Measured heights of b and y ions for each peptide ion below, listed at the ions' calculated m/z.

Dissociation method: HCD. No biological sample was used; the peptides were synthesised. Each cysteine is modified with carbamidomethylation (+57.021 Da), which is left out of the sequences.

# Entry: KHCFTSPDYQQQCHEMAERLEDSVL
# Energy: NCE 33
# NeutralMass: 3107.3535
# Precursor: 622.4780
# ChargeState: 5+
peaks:
x=132.1019 | intensity=100 | assignment=y1 / x=231.1703 | intensity=3 | assignment=y2 / x=266.1612 | intensity=14 | assignment=b2 / x=337.6576 | intensity=2 | assignment=b5^2 / x=381.1736 | intensity=5 | assignment=b6^2 / x=426.1918 | intensity=6 | assignment=b3 / x=429.7000 | intensity=1 | assignment=b7^2 / x=487.2134 | intensity=12 | assignment=b8^2 / x=568.7451 | intensity=3 | assignment=b9^2 / x=573.2602 | intensity=4 | assignment=b4
x=632.7744 | intensity=2 | assignment=b10^2 / x=646.3135 | intensity=1 | assignment=y11^2 / x=674.3079 | intensity=5 | assignment=b5 / x=696.8037 | intensity=2 | assignment=b11^2 / x=760.8330 | intensity=1 | assignment=b12^2 / x=761.3399 | intensity=14 | assignment=b6 / x=812.3583 | intensity=1 | assignment=y20^3 / x=931.0601 | intensity=7 | assignment=b22^3 / x=960.0708 | intensity=6 | assignment=b23^3 / x=973.4196 | intensity=6 | assignment=b8
x=1136.4829 | intensity=2 | assignment=b9 / x=1218.0337 | intensity=1 | assignment=y20^2 / x=1264.5415 | intensity=1 | assignment=b10

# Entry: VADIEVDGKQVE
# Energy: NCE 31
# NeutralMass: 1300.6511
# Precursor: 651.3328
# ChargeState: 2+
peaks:
x=148.0604 | intensity=24 | assignment=y1 / x=171.1128 | intensity=32 | assignment=b2 / x=247.1288 | intensity=15 | assignment=y2 / x=286.1397 | intensity=100 | assignment=b3 / x=338.1690 | intensity=1 | assignment=y6^2 / x=375.1874 | intensity=5 | assignment=y3 / x=387.7032 | intensity=1 | assignment=y7^2 / x=399.2238 | intensity=12 | assignment=b4 / x=452.2245 | intensity=1 | assignment=y8^2 / x=464.2427 | intensity=1 | assignment=b9^2
x=503.2824 | intensity=5 | assignment=y4 / x=508.7666 | intensity=1 | assignment=y9^2 / x=528.2664 | intensity=42 | assignment=b5 / x=528.2720 | intensity=42 | assignment=b10^2 / x=560.3038 | intensity=19 | assignment=y5 / x=577.8062 | intensity=1 | assignment=b11^2 / x=627.3348 | intensity=16 | assignment=b6 / x=675.3308 | intensity=27 | assignment=y6 / x=742.3618 | intensity=3 | assignment=b7 / x=774.3992 | intensity=28 | assignment=y7
x=799.3832 | intensity=1 | assignment=b8 / x=903.4418 | intensity=28 | assignment=y8 / x=927.4782 | intensity=7 | assignment=b9 / x=1016.5259 | intensity=7 | assignment=y9 / x=1055.5367 | intensity=15 | assignment=b10 / x=1131.5529 | intensity=12 | assignment=y10 / x=1154.6052 | intensity=3 | assignment=b11 / x=1202.5900 | intensity=5 | assignment=y11

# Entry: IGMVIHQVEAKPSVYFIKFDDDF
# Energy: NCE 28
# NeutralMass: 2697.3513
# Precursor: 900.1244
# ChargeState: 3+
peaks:
x=166.0863 | intensity=4 | assignment=y1 / x=171.1128 | intensity=4 | assignment=b2 / x=281.1132 | intensity=3 | assignment=y2 / x=302.1533 | intensity=10 | assignment=b3 / x=401.2217 | intensity=9 | assignment=b4 / x=514.3058 | intensity=2 | assignment=b5 / x=603.8368 | intensity=2 | assignment=b11^2 / x=651.3647 | intensity=9 | assignment=b6 / x=652.3632 | intensity=5 | assignment=b12^2 / x=658.2355 | intensity=2 | assignment=y5
x=695.8792 | intensity=2 | assignment=b13^2 / x=745.4134 | intensity=3 | assignment=b14^2 / x=746.8534 | intensity=7 | assignment=y12^2 / x=779.4233 | intensity=11 | assignment=b7 / x=786.3304 | intensity=14 | assignment=y6 / x=810.9009 | intensity=2 | assignment=y13^2 / x=826.9451 | intensity=2 | assignment=b15^2 / x=846.4194 | intensity=3 | assignment=y14^2 / x=878.4917 | intensity=11 | assignment=b8 / x=900.4793 | intensity=100 | assignment=b16^2
x=957.0213 | intensity=3 | assignment=b17^2 / x=960.4749 | intensity=4 | assignment=y16^2 / x=1007.5342 | intensity=13 | assignment=b9 / x=1024.5042 | intensity=3 | assignment=y17^2 / x=1046.4829 | intensity=7 | assignment=y8 / x=1078.5714 | intensity=14 | assignment=b10 / x=1093.0337 | intensity=7 | assignment=y18^2 / x=1094.6030 | intensity=3 | assignment=b19^2 / x=1149.5757 | intensity=3 | assignment=y19^2 / x=1206.6664 | intensity=6 | assignment=b11
x=1209.5463 | intensity=9 | assignment=y9 / x=1308.6146 | intensity=3 | assignment=y10 / x=1395.6467 | intensity=3 | assignment=y11 / x=1492.6995 | intensity=8 | assignment=y12

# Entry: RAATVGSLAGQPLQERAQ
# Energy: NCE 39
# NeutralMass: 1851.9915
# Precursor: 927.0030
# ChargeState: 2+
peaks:
x=147.0764 | intensity=21 | assignment=y1 / x=218.1135 | intensity=19 | assignment=y2 / x=228.1455 | intensity=12 | assignment=b2 / x=299.1826 | intensity=11 | assignment=b3 / x=374.2146 | intensity=49 | assignment=y3 / x=400.2303 | intensity=13 | assignment=b4 / x=414.2403 | intensity=14 | assignment=b9^2 / x=442.7511 | intensity=6 | assignment=b10^2 / x=499.2987 | intensity=13 | assignment=b5 / x=503.2572 | intensity=13 | assignment=y4
x=506.7803 | intensity=4 | assignment=b11^2 / x=555.3067 | intensity=6 | assignment=b12^2 / x=556.3202 | intensity=11 | assignment=b6 / x=631.3158 | intensity=13 | assignment=y5 / x=643.3522 | intensity=26 | assignment=b7 / x=740.3994 | intensity=3 | assignment=b15^2 / x=744.3999 | intensity=6 | assignment=y6 / x=756.4363 | intensity=29 | assignment=b8 / x=818.4499 | intensity=39 | assignment=b16^2 / x=827.4734 | intensity=38 | assignment=b9
x=841.4526 | intensity=55 | assignment=y7 / x=853.9684 | intensity=10 | assignment=b17^2 / x=884.4948 | intensity=47 | assignment=b10 / x=969.5112 | intensity=11 | assignment=y8 / x=1012.5534 | intensity=100 | assignment=b11 / x=1026.5327 | intensity=25 | assignment=y9 / x=1097.5698 | intensity=30 | assignment=y10 / x=1109.6062 | intensity=7 | assignment=b12 / x=1210.6538 | intensity=15 | assignment=y11 / x=1222.6902 | intensity=20 | assignment=b13
x=1297.6859 | intensity=13 | assignment=y12 / x=1350.7488 | intensity=10 | assignment=b14 / x=1354.7074 | intensity=43 | assignment=y13 / x=1453.7758 | intensity=18 | assignment=y14 / x=1479.7914 | intensity=16 | assignment=b15 / x=1554.8235 | intensity=9 | assignment=y15 / x=1625.8606 | intensity=14 | assignment=y16 / x=1696.8977 | intensity=15 | assignment=y17

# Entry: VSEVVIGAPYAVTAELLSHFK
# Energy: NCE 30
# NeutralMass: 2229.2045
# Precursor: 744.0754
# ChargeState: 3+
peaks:
x=147.1128 | intensity=7 | assignment=y1 / x=187.1077 | intensity=9 | assignment=b2 / x=294.1812 | intensity=8 | assignment=y2 / x=316.1503 | intensity=42 | assignment=b3 / x=415.2187 | intensity=40 | assignment=b4 / x=431.2401 | intensity=11 | assignment=y3 / x=514.2871 | intensity=15 | assignment=b5 / x=518.2722 | intensity=11 | assignment=y4 / x=738.3983 | intensity=78 | assignment=y13^2 / x=744.4403 | intensity=100 | assignment=y6
x=773.9169 | intensity=10 | assignment=y14^2 / x=802.4276 | intensity=48 | assignment=y15^2 / x=858.9696 | intensity=44 | assignment=y16^2 / x=873.4828 | intensity=7 | assignment=y7 / x=908.5038 | intensity=37 | assignment=y17^2 / x=944.5200 | intensity=10 | assignment=y8 / x=1045.5676 | intensity=26 | assignment=y9 / x=1144.6361 | intensity=16 | assignment=y10 / x=1215.6732 | intensity=12 | assignment=y11 / x=1475.7893 | intensity=23 | assignment=y13

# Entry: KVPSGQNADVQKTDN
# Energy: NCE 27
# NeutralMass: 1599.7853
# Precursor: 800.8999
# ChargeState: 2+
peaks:
x=133.0608 | intensity=1 | assignment=y1 / x=228.1707 | intensity=8 | assignment=b2 / x=349.1354 | intensity=3 | assignment=y3 / x=477.2303 | intensity=7 | assignment=y4 / x=605.2889 | intensity=4 | assignment=y5 / x=626.8359 | intensity=3 | assignment=b12^2 / x=677.3597 | intensity=9 | assignment=b13^2 / x=687.3182 | intensity=100 | assignment=y13^2 / x=704.3574 | intensity=5 | assignment=y6 / x=734.8732 | intensity=20 | assignment=b14^2
x=736.8524 | intensity=10 | assignment=y14^2 / x=819.3843 | intensity=3 | assignment=y7 / x=890.4214 | intensity=2 | assignment=y8 / x=897.4424 | intensity=7 | assignment=b9 / x=996.5109 | intensity=5 | assignment=b10 / x=1004.4644 | intensity=1 | assignment=y9 / x=1124.5695 | intensity=7 | assignment=b11 / x=1189.5443 | intensity=2 | assignment=y11 / x=1252.6644 | intensity=3 | assignment=b12 / x=1276.5764 | intensity=1 | assignment=y12
x=1373.6292 | intensity=9 | assignment=y13

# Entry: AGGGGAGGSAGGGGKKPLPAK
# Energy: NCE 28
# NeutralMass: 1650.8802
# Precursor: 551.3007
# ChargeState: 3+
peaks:
x=129.0659 | intensity=8 | assignment=b2 / x=147.1128 | intensity=1 | assignment=y1 / x=186.0873 | intensity=7 | assignment=b3 / x=243.1088 | intensity=10 | assignment=b4 / x=300.1302 | intensity=12 | assignment=b5 / x=315.2027 | intensity=4 | assignment=y3 / x=371.1674 | intensity=14 | assignment=b6 / x=428.1888 | intensity=1 | assignment=b7 / x=476.8005 | intensity=1 | assignment=y10^2 / x=505.3113 | intensity=3 | assignment=y11^2
x=525.3395 | intensity=2 | assignment=y5 / x=540.8298 | intensity=3 | assignment=y12^2 / x=584.3458 | intensity=5 | assignment=y13^2 / x=612.8566 | intensity=19 | assignment=y14^2 / x=641.3673 | intensity=100 | assignment=y15^2 / x=653.4344 | intensity=1 | assignment=y6 / x=669.3497 | intensity=1 | assignment=b18^2 / x=676.8859 | intensity=26 | assignment=y16^2 / x=705.3966 | intensity=31 | assignment=y17^2 / x=733.9073 | intensity=20 | assignment=y18^2
x=762.4181 | intensity=31 | assignment=y19^2 / x=790.9288 | intensity=17 | assignment=y20^2 / x=1009.6153 | intensity=1 | assignment=y11

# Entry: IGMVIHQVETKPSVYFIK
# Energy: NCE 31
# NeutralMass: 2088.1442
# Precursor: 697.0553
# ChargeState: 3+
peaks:
x=147.1128 | intensity=88 | assignment=y1 / x=171.1128 | intensity=31 | assignment=b2 / x=204.1363 | intensity=20 | assignment=y3^2 / x=260.1969 | intensity=28 | assignment=y2 / x=302.1533 | intensity=32 | assignment=b3 / x=401.2217 | intensity=25 | assignment=b4 / x=407.2653 | intensity=8 | assignment=y3 / x=427.2445 | intensity=33 | assignment=y7^2 / x=491.2920 | intensity=11 | assignment=y8^2 / x=514.3058 | intensity=8 | assignment=b5
x=541.8159 | intensity=5 | assignment=y9^2 / x=570.3286 | intensity=15 | assignment=y4 / x=651.3647 | intensity=19 | assignment=b6 / x=669.3970 | intensity=7 | assignment=y5 / x=719.9006 | intensity=16 | assignment=y12^2 / x=756.4291 | intensity=17 | assignment=y6 / x=760.4187 | intensity=7 | assignment=b14^2 / x=779.4233 | intensity=29 | assignment=b7 / x=788.4301 | intensity=63 | assignment=y13^2 / x=841.9504 | intensity=10 | assignment=b15^2
x=844.9722 | intensity=36 | assignment=y14^2 / x=853.4818 | intensity=100 | assignment=y7 / x=878.4917 | intensity=32 | assignment=b8 / x=915.4846 | intensity=10 | assignment=b16^2 / x=960.0266 | intensity=12 | assignment=y16^2 / x=988.5374 | intensity=41 | assignment=y17^2 / x=1007.5342 | intensity=28 | assignment=b9 / x=1082.6245 | intensity=10 | assignment=y9 / x=1108.5819 | intensity=11 | assignment=b10 / x=1211.6670 | intensity=10 | assignment=y10
x=1310.7355 | intensity=12 | assignment=y11 / x=1438.7941 | intensity=9 | assignment=y12

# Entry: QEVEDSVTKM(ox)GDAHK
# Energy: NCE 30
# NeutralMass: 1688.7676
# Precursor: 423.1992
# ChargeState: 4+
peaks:
x=147.1128 | intensity=36 | assignment=y1 / x=178.1080 | intensity=12 | assignment=y3^2 / x=258.1085 | intensity=13 | assignment=b2 / x=284.1717 | intensity=10 | assignment=y2 / x=355.2088 | intensity=22 | assignment=y3 / x=357.1768 | intensity=13 | assignment=b3 / x=401.6974 | intensity=20 | assignment=y7^2 / x=402.1924 | intensity=13 | assignment=y11^3 / x=452.2213 | intensity=100 | assignment=y8^2 / x=486.2195 | intensity=5 | assignment=b4
x=501.7555 | intensity=22 | assignment=y9^2 / x=527.2573 | intensity=27 | assignment=y5 / x=545.2715 | intensity=17 | assignment=y10^2 / x=601.2464 | intensity=4 | assignment=b5 / x=602.7850 | intensity=18 | assignment=y11^2 / x=667.3063 | intensity=14 | assignment=y12^2 / x=674.2927 | intensity=35 | assignment=y6 / x=802.3876 | intensity=4 | assignment=y7 / x=903.4353 | intensity=7 | assignment=y8

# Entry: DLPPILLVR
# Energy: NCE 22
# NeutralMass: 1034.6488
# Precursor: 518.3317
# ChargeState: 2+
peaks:
x=175.1190 | intensity=1 | assignment=y1 / x=229.1183 | intensity=4 | assignment=b2 / x=274.1874 | intensity=1 | assignment=y2 / x=307.2234 | intensity=1 | assignment=y5^2 / x=326.1711 | intensity=1 | assignment=b3 / x=355.7498 | intensity=1 | assignment=y6^2 / x=387.2714 | intensity=1 | assignment=y3 / x=404.2762 | intensity=100 | assignment=y7^2 / x=423.2238 | intensity=1 | assignment=b4 / x=460.8182 | intensity=1 | assignment=y8^2
x=500.3555 | intensity=1 | assignment=y4 / x=536.3079 | intensity=1 | assignment=b5 / x=613.4396 | intensity=1 | assignment=y5 / x=649.3920 | intensity=1 | assignment=b6 / x=710.4923 | intensity=5 | assignment=y6 / x=762.4760 | intensity=1 | assignment=b7 / x=807.5451 | intensity=7 | assignment=y7 / x=861.5444 | intensity=1 | assignment=b8

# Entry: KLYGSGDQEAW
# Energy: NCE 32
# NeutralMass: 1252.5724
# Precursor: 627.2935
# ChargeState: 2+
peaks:
x=205.0972 | intensity=100 | assignment=y1 / x=242.1863 | intensity=7 | assignment=b2 / x=276.1343 | intensity=37 | assignment=y2 / x=405.2496 | intensity=12 | assignment=b3 / x=489.7300 | intensity=8 | assignment=b9^2 / x=549.3031 | intensity=6 | assignment=b5 / x=606.3246 | intensity=4 | assignment=b6 / x=721.3515 | intensity=26 | assignment=b7 / x=849.4101 | intensity=30 | assignment=b8 / x=978.4527 | intensity=48 | assignment=b9
x=1049.4899 | intensity=52 | assignment=b10